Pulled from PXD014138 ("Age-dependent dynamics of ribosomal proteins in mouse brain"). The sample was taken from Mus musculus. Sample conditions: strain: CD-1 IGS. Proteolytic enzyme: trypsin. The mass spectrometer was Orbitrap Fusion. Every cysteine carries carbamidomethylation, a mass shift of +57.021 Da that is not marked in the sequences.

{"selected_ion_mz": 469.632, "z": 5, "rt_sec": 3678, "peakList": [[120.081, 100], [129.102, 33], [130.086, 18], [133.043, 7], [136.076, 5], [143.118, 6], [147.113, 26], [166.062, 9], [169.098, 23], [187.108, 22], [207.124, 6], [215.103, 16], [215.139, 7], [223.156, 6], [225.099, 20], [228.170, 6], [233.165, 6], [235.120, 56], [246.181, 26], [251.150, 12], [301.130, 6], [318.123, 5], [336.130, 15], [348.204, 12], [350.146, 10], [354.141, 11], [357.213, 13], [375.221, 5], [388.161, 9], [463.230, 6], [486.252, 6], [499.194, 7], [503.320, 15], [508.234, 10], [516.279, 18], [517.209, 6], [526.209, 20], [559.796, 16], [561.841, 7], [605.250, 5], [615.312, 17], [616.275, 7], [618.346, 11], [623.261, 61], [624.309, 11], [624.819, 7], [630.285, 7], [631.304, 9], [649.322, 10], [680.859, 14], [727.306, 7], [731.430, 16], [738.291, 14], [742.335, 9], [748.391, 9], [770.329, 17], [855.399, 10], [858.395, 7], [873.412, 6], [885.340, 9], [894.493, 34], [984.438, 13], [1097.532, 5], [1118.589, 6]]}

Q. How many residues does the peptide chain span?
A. Number of residues: 19.

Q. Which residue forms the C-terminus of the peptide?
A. Lysine, i.e. K.

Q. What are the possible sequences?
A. {"VDPHLCDFLESHYLDKEVK": "99%"}

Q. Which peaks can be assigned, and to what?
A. 120.081 [imm. F]; 129.102 [y1-H2O+]; 130.086 [y1-NH3+]; 133.043 [imm. C(cam)]; 136.076 [imm. Y]; 147.113 [y1+]; 187.108 [a2+]; 207.124 [PH-CO internal]; 215.103 [b2+]; 223.156 [HL-CO internal]; 225.099 [SH internal]; 228.170 [y2-H2O+]; 235.120 [PH internal]; 246.181 [y2+]; 251.150 [HL internal]; 301.130 [HY internal]; 336.130 [ESH-H2O internal]; 348.204 [PHL internal]; 350.146 [DPH internal]; 354.141 [ESH internal]; 357.213 [y3-H2O+]; 375.221 [y3+]; 388.161 [SHY internal]; 463.230 [DPHL internal]; 486.252 [LDKE internal]; 503.320 [y4+]; 508.234 [PHLC internal]; 516.279 [y8++]; 526.209 [HLCD internal]; 559.796 [y9++]; 615.312 [y10-H2O++]; 618.346 [y5+]; 623.261 [PHLCD internal]; 680.859 [y11++]; 731.430 [y6+]; 770.329 [PHLCDF internal]; 894.493 [y7+]; 1118.589 [y9+]